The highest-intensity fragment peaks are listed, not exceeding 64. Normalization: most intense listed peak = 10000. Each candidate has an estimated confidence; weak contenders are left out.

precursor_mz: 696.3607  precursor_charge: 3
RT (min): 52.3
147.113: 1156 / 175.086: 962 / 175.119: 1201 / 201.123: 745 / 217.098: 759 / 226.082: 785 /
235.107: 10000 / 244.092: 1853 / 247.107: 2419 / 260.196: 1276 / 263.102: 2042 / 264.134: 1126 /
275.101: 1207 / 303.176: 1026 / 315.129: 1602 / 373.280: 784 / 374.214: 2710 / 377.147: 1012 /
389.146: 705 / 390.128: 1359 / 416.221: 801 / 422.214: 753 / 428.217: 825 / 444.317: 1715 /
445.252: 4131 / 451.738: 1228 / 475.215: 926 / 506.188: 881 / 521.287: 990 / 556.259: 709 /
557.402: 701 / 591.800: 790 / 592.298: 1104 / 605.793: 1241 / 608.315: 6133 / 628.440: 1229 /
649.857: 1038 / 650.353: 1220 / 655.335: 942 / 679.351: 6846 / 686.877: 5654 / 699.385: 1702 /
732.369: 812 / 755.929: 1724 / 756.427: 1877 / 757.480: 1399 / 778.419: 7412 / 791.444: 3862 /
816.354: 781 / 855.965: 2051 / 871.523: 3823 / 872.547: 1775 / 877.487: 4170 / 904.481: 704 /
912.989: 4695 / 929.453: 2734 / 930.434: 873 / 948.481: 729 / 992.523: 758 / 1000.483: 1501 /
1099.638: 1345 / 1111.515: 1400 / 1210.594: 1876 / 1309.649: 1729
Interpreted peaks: 175.119: y1; 303.176: y3; 374.214: y4; 445.252: y5; 608.315: y6; 679.351: y7; 778.419: y8; 877.487: y9; 649.857: y12^2; 699.385: y13^2; 755.929: y14^2; 791.444: y15^2; 855.965: y16^2; 912.989: y17^2; 263.102: b2; 377.147: b3; 506.188: b4; 1111.515: b9; 556.259: b9^2; 1210.594: b10; 605.793: b10^2; 1309.649: b11; 655.335: b11^2; 904.481: y17-NH3^2; 235.107: a2; 226.082: internal NE-H2O; 244.092: internal NE; 315.129: internal NEA; 422.214: internal VH[Carbamidomethyl]Q; 650.353: y12^2 iso1; 756.427: y14^2 iso1
Interpretation: DFNEALVH[Carbamidomethyl]QVVVAYAAGAR
Confidence: more likely than not

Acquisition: Experimental condition: method: data-dependent acquisition. For digestion, trypsin was used. Ions fragmented via HCD.